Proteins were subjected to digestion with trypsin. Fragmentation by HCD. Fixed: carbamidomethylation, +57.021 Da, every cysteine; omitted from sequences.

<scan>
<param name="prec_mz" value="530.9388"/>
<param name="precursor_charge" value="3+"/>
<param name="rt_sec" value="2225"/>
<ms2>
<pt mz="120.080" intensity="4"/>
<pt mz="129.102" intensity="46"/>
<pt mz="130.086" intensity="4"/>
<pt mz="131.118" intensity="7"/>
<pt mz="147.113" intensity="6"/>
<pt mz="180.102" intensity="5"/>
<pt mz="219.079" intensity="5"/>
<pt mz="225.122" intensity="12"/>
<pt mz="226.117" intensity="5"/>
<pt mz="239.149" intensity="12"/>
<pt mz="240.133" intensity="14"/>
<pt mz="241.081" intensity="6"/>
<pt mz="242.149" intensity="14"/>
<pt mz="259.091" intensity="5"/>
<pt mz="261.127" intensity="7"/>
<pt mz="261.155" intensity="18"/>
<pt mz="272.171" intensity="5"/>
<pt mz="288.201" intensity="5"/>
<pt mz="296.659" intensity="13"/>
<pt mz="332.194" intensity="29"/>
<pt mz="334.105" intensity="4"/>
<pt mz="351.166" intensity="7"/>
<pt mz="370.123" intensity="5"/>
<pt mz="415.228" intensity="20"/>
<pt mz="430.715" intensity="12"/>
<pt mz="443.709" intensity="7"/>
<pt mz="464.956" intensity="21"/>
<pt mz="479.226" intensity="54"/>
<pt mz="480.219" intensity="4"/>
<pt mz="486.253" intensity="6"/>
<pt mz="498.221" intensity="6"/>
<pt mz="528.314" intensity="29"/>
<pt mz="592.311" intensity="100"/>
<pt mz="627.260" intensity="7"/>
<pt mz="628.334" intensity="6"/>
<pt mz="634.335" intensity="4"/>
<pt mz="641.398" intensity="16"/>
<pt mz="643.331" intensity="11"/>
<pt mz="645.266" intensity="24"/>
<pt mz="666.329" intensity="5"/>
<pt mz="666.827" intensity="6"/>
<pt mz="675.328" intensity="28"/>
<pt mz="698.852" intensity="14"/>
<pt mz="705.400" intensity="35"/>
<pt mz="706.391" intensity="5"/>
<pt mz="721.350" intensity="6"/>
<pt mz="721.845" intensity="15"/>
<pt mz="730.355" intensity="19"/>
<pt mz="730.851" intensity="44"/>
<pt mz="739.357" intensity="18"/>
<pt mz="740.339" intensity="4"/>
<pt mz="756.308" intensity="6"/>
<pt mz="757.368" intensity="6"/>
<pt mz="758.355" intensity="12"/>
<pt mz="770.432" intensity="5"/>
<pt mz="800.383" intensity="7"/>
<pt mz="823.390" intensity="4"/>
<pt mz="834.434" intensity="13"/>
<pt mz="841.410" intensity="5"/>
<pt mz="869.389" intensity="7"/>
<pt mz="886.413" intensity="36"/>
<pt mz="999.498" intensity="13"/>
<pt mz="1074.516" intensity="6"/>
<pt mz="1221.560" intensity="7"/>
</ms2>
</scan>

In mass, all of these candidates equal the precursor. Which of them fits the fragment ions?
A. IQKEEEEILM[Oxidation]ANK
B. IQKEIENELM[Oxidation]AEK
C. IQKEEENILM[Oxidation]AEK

IQKEEEEILM[Oxidation]ANK, option A.

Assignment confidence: almost certain, 99%
Fragment annotation:
* 592.311 = y5
* 479.226 = y4
* 129.102 = y1-H2O
* 730.851 = y12-NH3^2
* 886.413 = b7
* 705.400 = y6
* 332.194 = y3
* 528.314 = y5-CH4SO
* 675.328 = y11^2
* 415.228 = y4-CH4SO
* 730.355 = y12-H2O^2
* 739.357 = y12^2
* 261.155 = y2
* 641.398 = y6-CH4SO
* 242.149 = b2
* 296.659 = y5^2
* 834.434 = y7
* 999.498 = b8
* 225.122 = b2-NH3
* 643.331 = y11-CH4SO^2
* 869.389 = b7-NH3
* 1221.560 = y10
* 443.709 = b7^2
* 261.127 = internal-LM[Oxidation]
* 147.113 = y1
* 241.081 = internal-EE-H2O
* 1074.516 = y9-H2O
* 757.368 = b6
* 666.827 = y11-NH3^2
* 628.334 = b5
* 770.432 = y7-CH4SO
* 219.079 = internal-M[Oxidation]A
* 666.329 = y11-H2O^2
* 259.091 = internal-EE
* 130.086 = y1-NH3
* 740.339 = b6-NH3